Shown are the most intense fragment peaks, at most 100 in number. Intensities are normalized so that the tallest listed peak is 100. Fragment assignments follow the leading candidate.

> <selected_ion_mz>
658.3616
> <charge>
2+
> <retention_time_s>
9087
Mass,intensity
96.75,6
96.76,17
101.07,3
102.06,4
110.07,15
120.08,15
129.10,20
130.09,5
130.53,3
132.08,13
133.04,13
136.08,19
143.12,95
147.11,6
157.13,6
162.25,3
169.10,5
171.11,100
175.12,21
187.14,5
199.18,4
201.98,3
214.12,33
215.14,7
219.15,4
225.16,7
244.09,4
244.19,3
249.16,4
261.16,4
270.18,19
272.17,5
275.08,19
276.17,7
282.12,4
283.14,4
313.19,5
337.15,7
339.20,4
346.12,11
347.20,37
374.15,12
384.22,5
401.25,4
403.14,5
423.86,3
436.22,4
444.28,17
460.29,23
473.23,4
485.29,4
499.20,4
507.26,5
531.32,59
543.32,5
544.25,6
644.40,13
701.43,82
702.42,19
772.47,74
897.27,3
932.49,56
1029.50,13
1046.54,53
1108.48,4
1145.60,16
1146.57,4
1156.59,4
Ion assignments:
b2: 171.11
a2: 143.12
y7: 701.43
y8: 772.47
y5: 531.32
y9: 932.49
y10: 1046.54
y3: 347.20
int(VN): 214.12
y4: 460.29
y1: 175.12
int(NC[+57.0215]): 275.08
b3: 270.18
y11: 1145.60
Imm-C(cam): 133.04
y10-NH3: 1029.50
y6: 644.40
int(VNC[+57.0215]): 374.15
int(NC[+57.0215]A): 346.12
y2: 276.17
b5: 544.25
b4: 384.22
int(VVN): 313.19
int(NC[+57.0215]AG): 403.14
Proposed sequence: AVVNC[+57.0215]AGIAIATR (secure, 99%)
Modified residues: carbamidomethylation on C5; Formula: C55H98N18O17S; Theoretical neutral mass: 1314.7078 Da; Mass error: +0.6 ppm; Matched intensity: 73%; Observed mass: 1314.709 Da; Order not shown by the fragments: A1-V2

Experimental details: Organism: Trichoplax sp. H2. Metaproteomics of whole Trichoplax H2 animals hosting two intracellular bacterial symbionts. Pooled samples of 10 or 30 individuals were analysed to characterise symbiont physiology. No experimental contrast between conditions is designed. Proteins were proteolysed with trypsin. Acquired on Q Exactive with HCD.